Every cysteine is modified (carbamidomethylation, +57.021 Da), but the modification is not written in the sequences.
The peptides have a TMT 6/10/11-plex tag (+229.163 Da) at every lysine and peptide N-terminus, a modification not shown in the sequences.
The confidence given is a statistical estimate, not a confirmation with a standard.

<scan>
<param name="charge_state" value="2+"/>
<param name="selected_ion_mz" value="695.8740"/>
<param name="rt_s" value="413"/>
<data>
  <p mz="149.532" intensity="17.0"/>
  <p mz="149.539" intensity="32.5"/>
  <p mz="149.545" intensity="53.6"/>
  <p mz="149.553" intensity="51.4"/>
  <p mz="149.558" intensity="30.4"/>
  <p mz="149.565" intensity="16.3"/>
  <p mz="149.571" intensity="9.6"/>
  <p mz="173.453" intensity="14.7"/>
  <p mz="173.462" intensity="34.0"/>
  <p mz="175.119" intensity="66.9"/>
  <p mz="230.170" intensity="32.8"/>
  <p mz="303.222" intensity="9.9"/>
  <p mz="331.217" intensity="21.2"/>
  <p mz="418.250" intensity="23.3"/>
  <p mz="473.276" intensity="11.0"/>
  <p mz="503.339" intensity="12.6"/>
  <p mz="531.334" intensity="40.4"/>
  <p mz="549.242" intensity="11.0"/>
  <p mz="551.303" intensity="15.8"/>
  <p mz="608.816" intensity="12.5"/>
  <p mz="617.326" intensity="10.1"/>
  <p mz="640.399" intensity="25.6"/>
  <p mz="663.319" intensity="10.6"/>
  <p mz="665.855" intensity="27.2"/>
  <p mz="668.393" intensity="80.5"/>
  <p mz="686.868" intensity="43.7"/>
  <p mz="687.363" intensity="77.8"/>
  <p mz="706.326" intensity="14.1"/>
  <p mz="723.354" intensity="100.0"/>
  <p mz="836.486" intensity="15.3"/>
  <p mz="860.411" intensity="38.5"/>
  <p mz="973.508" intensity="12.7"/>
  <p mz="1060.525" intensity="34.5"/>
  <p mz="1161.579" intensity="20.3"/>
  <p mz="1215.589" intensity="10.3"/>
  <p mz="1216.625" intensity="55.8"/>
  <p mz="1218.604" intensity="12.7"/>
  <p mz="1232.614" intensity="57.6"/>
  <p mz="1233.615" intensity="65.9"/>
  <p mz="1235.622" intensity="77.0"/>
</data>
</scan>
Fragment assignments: 175.119 y1 +R, 723.354 y6, 860.411 y7 +H, 1060.525 y9 +SL, 331.217 b1 +T, 418.250 b2 +S, 531.334 b3 +L, 668.393 b4 +H, 836.486 b6 +PA, 551.303 b8^2 +HQ, 1216.625 b9 +D, 608.816 b9^2, 706.326 y6-17, 303.222 a1, 503.339 a3, 640.399 a4, 686.868 precursor-18^2, 687.363 precursor-17^2, 549.242 int. PAHQD, 230.170 cleaved tag
First choice: TSLHPAHQDR, 99%
Modified residues: only the fixed ones
Chemical formula: C56[13C]4H96N19[15N]O18
Theoretical neutral mass: 1389.7316 Da
Bonds covered: 7 of 9
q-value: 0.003
Measured neutral mass: 1389.733 Da
Termini: one end was not made by the enzyme
Residues the ladder does not order: P5-A6, H7-Q8

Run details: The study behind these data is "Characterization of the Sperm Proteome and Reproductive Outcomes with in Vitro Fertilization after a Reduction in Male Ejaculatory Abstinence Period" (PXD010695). The material is from Homo sapiens. Conditions of this sample: material: sperm from semen; clinical group: normal. Protease for the digest: trypsin. Fragmentation: HCD; instrument: Orbitrap Fusion.